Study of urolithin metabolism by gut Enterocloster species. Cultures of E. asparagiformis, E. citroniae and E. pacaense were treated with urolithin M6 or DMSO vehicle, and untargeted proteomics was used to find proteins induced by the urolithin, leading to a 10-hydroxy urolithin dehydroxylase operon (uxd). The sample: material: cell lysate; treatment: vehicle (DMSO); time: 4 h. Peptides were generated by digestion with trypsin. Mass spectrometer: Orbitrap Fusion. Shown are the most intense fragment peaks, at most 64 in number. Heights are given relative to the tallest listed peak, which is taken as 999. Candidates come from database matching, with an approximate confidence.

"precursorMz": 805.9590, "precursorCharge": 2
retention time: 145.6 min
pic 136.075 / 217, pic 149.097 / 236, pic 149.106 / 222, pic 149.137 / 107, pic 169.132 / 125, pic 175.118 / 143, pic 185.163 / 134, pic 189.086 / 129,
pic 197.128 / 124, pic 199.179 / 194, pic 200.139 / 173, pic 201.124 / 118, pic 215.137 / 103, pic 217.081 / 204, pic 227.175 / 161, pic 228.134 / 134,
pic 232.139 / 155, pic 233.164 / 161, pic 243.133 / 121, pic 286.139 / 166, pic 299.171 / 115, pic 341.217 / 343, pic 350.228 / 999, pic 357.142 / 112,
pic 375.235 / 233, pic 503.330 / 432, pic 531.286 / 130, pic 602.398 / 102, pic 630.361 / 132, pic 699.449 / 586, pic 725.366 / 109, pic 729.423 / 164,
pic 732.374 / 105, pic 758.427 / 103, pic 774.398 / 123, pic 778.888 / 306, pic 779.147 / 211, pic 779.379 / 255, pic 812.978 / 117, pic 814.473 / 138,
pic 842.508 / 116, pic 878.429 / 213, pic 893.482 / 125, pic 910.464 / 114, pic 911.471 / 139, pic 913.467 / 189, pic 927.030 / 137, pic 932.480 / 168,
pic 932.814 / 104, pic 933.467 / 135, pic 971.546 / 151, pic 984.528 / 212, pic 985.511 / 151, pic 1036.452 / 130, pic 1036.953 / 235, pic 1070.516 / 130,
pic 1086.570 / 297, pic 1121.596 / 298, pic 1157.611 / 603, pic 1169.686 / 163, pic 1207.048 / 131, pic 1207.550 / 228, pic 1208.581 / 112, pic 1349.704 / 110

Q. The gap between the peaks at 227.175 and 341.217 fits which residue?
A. The residue matching the gap of 114.042 is asparagine (N), residue mass 114.043.

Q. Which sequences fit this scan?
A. {"ILNIADEIVVIADGR": "99%"}

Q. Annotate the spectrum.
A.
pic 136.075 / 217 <none>, pic 149.097 / 236 <none>, pic 149.106 / 222 <none>, pic 149.137 / 107 <none>, pic 169.132 / 125 <none>, pic 175.118 / 143 <y1+>, pic 185.163 / 134 <none>, pic 189.086 / 129 <none>,
pic 197.128 / 124 <none>, pic 199.179 / 194 <a2+>, pic 200.139 / 173 <none>, pic 201.124 / 118 <none>, pic 215.137 / 103 <none>, pic 217.081 / 204 <none>, pic 227.175 / 161 <b2+>, pic 228.134 / 134 <none>,
pic 232.139 / 155 <y2+>, pic 233.164 / 161 <none>, pic 243.133 / 121 <none>, pic 286.139 / 166 <none>, pic 299.171 / 115 <internal-NIA>, pic 341.217 / 343 <b3+>, pic 350.228 / 999 <none>, pic 357.142 / 112 <none>,
pic 375.235 / 233 <none>, pic 503.330 / 432 <none>, pic 531.286 / 130 <y5+>, pic 602.398 / 102 <none>, pic 630.361 / 132 <y6+>, pic 699.449 / 586 <none>, pic 725.366 / 109 <none>, pic 729.423 / 164 <y7+>,
pic 732.374 / 105 <none>, pic 758.427 / 103 <none>, pic 774.398 / 123 <none>, pic 778.888 / 306 <none>, pic 779.147 / 211 <none>, pic 779.379 / 255 <none>, pic 812.978 / 117 <none>, pic 814.473 / 138 <none>,
pic 842.508 / 116 <y8+>, pic 878.429 / 213 <none>, pic 893.482 / 125 <none>, pic 910.464 / 114 <none>, pic 911.471 / 139 <none>, pic 913.467 / 189 <none>, pic 927.030 / 137 <none>, pic 932.480 / 168 <none>,
pic 932.814 / 104 <none>, pic 933.467 / 135 <none>, pic 971.546 / 151 <y9+>, pic 984.528 / 212 <none>, pic 985.511 / 151 <none>, pic 1036.452 / 130 <none>, pic 1036.953 / 235 <none>, pic 1070.516 / 130 <none>,
pic 1086.570 / 297 <y10+>, pic 1121.596 / 298 <none>, pic 1157.611 / 603 <y11+>, pic 1169.686 / 163 <none>, pic 1207.048 / 131 <none>, pic 1207.550 / 228 <none>, pic 1208.581 / 112 <none>, pic 1349.704 / 110 <none>